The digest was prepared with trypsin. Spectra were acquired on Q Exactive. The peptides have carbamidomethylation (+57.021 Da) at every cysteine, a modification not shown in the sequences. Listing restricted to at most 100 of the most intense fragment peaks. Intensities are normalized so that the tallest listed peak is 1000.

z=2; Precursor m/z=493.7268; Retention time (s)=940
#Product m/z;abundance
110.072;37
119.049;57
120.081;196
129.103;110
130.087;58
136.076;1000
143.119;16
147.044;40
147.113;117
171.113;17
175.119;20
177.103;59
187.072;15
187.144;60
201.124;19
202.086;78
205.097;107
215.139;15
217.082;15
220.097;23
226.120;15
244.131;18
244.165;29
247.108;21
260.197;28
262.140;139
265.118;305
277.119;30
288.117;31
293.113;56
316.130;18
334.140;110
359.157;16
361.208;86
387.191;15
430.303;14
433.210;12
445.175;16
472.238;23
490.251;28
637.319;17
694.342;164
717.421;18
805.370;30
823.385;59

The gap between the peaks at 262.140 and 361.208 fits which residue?
Difference 99.068, in line with valine (V) (residue mass 99.068).

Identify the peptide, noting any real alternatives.
1) YEGFEVDK | secure, 99%

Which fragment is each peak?
120.081: imm F | 129.103: y1-H2O | 130.087: y1-NH3 | 136.076: imm Y | 147.113: y1 | 177.103: internal-GF-CO | 187.072: internal-EG | 205.097: internal-GF | 244.131: y2-H2O | 262.140: y2 | 265.118: a2 | 277.119: internal-FE | 293.113: b2 | 316.130: internal-EGF-H2O | 334.140: internal-EGF | 361.208: y3 | 433.210: internal-GFEV | 472.238: y4-H2O | 490.251: y4 | 637.319: y5 | 694.342: y6 | 805.370: y7-H2O | 823.385: y7

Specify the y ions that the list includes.
y1, y2, y3, y4, y5, y6 and y7.

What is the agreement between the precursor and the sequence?
Expected m/z 493.7269; deviation -0.2 ppm.